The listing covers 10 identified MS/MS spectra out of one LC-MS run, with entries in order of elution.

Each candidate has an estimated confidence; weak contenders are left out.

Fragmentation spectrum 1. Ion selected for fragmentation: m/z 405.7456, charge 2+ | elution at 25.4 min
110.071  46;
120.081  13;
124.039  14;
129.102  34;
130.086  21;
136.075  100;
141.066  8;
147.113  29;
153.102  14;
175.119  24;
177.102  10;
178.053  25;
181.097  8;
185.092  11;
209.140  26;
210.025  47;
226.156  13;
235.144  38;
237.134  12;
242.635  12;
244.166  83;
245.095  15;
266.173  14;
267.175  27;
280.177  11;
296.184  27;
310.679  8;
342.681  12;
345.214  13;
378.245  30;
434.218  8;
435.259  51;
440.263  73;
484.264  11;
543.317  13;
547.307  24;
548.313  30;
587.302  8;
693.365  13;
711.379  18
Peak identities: 110.071 is H immonium, 129.102 is y1-H2O, 130.086 is y1-NH3, 147.113 is y1, 209.140 is a2, 237.134 is b2, 280.177 is a3, 434.218 is b5-H2O, 547.307 is b6-H2O
Peptide call: HVAGSIVK - 0.90

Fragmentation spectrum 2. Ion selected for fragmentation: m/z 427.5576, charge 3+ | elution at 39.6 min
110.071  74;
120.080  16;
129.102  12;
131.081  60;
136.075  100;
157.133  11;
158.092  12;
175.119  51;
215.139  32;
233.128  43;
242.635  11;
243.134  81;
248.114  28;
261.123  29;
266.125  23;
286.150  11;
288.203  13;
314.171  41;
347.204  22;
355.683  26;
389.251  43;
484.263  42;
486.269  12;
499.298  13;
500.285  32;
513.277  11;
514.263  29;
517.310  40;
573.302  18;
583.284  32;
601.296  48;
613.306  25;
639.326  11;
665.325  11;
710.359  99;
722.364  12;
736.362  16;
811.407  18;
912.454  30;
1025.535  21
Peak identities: 136.075 is Y immonium, 158.092 is y1-NH3, 175.119 is y1, 286.150 is b2, 288.203 is y2, 389.251 is y3, 486.269 is a4, 499.298 is y4-H2O, 500.285 is y4-NH3, 514.263 is b4, 517.310 is y4, 573.302 is a5, 583.284 is b5-H2O, 601.296 is b5
Peptide call: ERVESYQTLR - 0.99
Likely co-fragmented peptide: SAGAHPYLTTPEHTAR, 4+, precursor 427.97. Ions: 347.204 is y3, 484.263 is y4, 613.306 is y5, 710.359 is y6, 811.407 is y7, 912.454 is y8, 1025.535 is y9

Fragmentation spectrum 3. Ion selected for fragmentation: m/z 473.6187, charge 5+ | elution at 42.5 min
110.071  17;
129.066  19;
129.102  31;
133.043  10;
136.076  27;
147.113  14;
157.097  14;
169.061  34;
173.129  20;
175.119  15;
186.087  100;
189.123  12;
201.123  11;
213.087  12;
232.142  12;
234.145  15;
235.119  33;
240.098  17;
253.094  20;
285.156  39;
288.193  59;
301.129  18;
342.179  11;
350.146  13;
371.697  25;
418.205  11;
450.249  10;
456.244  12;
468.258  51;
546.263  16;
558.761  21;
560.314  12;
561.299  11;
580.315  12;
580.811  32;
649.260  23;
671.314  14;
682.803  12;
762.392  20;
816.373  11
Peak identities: 110.071 is H immonium, 129.102 is y1-H2O, 136.076 is Y immonium, 147.113 is y1, 234.145 is y2, 240.098 is b2-H2O, 350.146 is internal PHD, 450.249 is y4-H2O, 468.258 is y4, 558.761 is y10++, 649.260 is internal PDSPHD, 671.314 is b5, 816.373 is b6-H2O
Peptide call: EQIYHYVGNGSPDSPHDPHSK - 0.90

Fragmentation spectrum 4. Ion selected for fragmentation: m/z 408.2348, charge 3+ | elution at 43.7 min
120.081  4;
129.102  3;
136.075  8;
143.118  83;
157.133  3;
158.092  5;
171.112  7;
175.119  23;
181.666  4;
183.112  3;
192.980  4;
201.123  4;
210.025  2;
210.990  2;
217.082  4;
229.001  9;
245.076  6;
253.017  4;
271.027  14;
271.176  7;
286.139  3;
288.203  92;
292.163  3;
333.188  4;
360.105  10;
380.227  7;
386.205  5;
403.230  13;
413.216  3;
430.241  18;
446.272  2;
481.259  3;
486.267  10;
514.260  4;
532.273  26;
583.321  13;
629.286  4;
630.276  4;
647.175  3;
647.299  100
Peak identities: 120.081 is b2-NH3++, 158.092 is y1-NH3, 175.119 is y1, 292.163 is b5++, 333.188 is y3, 413.216 is y4-NH3, 430.241 is y4, 486.267 is b4, 583.321 is b5
Peptide call: VRTEPPLPGTR - 0.99

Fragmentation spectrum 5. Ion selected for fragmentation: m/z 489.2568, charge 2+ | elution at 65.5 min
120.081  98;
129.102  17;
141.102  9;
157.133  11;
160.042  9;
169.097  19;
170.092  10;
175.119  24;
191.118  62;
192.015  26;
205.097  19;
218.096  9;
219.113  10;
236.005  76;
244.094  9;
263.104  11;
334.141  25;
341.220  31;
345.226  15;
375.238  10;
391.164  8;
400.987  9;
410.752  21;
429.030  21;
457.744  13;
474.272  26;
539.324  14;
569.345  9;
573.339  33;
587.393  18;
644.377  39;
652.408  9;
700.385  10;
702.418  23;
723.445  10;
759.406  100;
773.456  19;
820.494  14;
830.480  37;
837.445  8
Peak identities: 120.081 is F immonium, 175.119 is y1, 191.118 is a2, 219.113 is b2, 263.104 is internal FD, 334.141 is b3, 345.226 is y3, 474.272 is y4, 573.339 is y5, 644.377 is y6, 759.406 is y7
Peptide call: AFDAVELGR - 0.99
Likely co-fragmented peptide: FGADIVVTR, 2+, precursor 489.27. Ions: 205.097 is b2, 375.238 is y3, 391.164 is b4, 587.393 is y5, 702.418 is y6, 773.456 is y7, 830.480 is y8

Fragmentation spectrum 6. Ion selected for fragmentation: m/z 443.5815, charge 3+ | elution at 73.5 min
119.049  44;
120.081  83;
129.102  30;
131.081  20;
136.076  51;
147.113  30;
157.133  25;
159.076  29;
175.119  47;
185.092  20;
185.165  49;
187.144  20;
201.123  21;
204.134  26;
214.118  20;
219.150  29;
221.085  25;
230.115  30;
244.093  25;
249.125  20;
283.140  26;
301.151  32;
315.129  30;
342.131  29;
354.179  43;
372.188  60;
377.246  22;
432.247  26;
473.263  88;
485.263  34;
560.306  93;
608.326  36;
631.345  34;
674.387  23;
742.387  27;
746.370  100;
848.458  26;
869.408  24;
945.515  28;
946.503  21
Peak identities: 129.102 is y1-H2O, 136.076 is Y immonium, 147.113 is y1, 204.134 is y2, 301.151 is y3-H2O, 473.263 is y8++, 848.458 is y7, 945.515 is y8
Peptide call: NGVLPYLRPDGK - 0.90
Likely co-fragmented peptide: SAAAALVDAGADAVK, 3+, precursor 443.91. Ions: 159.076 is b2, 230.115 is b3, 372.188 is b5, 432.247 is y4, 560.306 is y6, 631.345 is y7, 746.370 is y8

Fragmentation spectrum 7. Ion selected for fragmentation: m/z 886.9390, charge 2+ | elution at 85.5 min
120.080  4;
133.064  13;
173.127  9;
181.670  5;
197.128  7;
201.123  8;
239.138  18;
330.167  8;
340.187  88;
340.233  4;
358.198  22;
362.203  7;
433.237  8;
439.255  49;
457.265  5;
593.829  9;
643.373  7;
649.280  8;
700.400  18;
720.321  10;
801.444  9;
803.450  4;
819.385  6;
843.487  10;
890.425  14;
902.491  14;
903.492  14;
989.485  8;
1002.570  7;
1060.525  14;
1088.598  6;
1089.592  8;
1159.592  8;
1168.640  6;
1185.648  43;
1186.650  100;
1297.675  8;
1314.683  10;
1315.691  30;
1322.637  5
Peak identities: 120.080 is F immonium, 649.280 is y6, 720.321 is y7, 819.385 is y8, 890.425 is y9, 989.485 is y10, 1060.525 is y11, 1159.592 is y12, 1322.637 is y13
Peptide call: TTFTYVAVAVAGSDDQK - 0.90

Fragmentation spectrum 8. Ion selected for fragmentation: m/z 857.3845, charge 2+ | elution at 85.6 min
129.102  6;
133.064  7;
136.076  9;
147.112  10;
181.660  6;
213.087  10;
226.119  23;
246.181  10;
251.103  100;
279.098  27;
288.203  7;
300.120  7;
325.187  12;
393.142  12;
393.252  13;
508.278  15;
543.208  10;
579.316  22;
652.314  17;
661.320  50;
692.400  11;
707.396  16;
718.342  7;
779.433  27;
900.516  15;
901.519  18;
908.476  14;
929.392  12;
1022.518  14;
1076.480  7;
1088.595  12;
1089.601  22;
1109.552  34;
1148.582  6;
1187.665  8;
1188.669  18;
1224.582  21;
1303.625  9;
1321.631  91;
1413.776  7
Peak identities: 129.102 is y1-H2O, 136.076 is Y immonium, 147.112 is y1, 213.087 is internal PD, 246.181 is y2, 251.103 is a2, 279.098 is b2, 300.120 is internal PDS, 393.142 is b3, 393.252 is y3, 508.278 is y4, 543.208 is internal PDSNE, 579.316 is y5, 652.314 is y12-H2O++, 661.320 is y12++, 692.400 is y6, 718.342 is y13++, 779.433 is y7, 908.476 is y8, 1022.518 is y9, 1109.552 is y10, 1224.582 is y11, 1303.625 is y12-H2O, 1321.631 is y12
Peptide call: DYNPDSNESLADFVK - 0.99

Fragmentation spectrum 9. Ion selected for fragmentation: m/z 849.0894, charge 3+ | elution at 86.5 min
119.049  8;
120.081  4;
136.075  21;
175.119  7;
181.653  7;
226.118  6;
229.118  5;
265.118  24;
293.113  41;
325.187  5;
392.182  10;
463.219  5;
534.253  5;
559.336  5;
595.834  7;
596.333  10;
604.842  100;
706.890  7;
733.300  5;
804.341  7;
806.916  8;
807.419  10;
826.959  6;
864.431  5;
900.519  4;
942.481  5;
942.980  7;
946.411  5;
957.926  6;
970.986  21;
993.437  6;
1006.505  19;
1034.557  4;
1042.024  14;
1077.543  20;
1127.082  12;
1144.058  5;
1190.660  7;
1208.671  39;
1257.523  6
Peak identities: 136.075 is Y immonium, 175.119 is y1, 229.118 is internal EV, 265.118 is a2, 293.113 is b2, 392.182 is b3, 463.219 is b4, 534.253 is b5, 559.336 is y4, 595.834 is y11-H2O++, 596.333 is y11-NH3++, 604.842 is y11++, 806.916 is y15++, 807.419 is y15++ M+1, 864.431 is y16++, 942.481 is y18++, 942.980 is y18++ M+1, 970.986 is y19++, 1006.505 is y20++, 1042.024 is y21++, 1077.543 is y22++, 1127.082 is y23++, 1190.660 is y11-H2O, 1208.671 is y11
Peptide call: YEVAAAGGVDTTSDPPIGLGDDLRR - 0.90

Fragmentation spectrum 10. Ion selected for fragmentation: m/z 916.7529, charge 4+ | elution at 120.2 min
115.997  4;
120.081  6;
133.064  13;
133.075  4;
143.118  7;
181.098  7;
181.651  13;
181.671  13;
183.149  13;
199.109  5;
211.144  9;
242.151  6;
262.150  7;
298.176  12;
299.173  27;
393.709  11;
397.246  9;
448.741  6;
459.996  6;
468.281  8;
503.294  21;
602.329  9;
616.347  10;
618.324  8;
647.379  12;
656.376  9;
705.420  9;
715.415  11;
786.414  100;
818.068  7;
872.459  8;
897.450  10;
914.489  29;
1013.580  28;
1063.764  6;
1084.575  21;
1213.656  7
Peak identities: 120.081 is F immonium, 143.118 is a2, 181.098 is internal PT-H2O, 183.149 is internal PI-CO, 199.109 is internal PT, 211.144 is internal PI, 242.151 is internal QI, 262.150 is y2, 298.176 is internal VPT, 299.173 is b3, 393.709 is y7++, 397.246 is internal VPTV, 468.281 is internal PTVVA, 503.294 is y4, 616.347 is b6, 618.324 is y5, 715.415 is b7, 786.414 is y7, 872.459 is y16++, 897.450 is y8-NH3, 1013.580 is b10, 1084.575 is y10
Peptide call: VAQIFGVQAVPTVVALAAGQPISSFQGLQPADQLSR - 0.90

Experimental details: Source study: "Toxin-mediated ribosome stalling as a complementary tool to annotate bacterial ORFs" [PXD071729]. Material from Mycobacterium tuberculosis H37Rv was analysed. Digestion was done with trypsin. Instrument = Orbitrap Eclipse.